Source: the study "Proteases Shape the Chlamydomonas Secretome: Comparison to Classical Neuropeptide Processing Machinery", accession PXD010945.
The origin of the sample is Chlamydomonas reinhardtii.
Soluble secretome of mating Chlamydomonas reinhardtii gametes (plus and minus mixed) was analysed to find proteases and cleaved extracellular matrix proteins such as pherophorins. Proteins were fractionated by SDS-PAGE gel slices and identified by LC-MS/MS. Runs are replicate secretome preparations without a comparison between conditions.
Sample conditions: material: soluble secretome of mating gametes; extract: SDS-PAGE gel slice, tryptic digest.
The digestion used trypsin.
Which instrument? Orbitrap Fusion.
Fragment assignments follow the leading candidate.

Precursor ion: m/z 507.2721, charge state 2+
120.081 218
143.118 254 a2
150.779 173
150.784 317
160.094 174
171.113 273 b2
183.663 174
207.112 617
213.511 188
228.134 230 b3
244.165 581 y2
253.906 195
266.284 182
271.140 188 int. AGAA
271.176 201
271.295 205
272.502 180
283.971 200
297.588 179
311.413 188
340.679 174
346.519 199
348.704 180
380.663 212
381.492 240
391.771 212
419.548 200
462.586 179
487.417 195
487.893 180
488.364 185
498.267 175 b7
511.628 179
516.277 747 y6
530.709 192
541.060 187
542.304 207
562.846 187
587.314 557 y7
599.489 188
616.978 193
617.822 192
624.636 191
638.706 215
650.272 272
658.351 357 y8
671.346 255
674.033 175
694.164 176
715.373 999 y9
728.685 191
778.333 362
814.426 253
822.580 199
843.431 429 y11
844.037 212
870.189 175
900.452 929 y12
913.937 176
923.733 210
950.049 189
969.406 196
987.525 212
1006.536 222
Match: IGGAGAAGGSAPK [secure]
Modified residues: none
Precursor mass error: -0.5 ppm
Bond coverage: 8 of 12
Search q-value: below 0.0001
Protein: Phototropin (PHOT, Q8LPD9)
Species: Chlamydomonas reinhardtii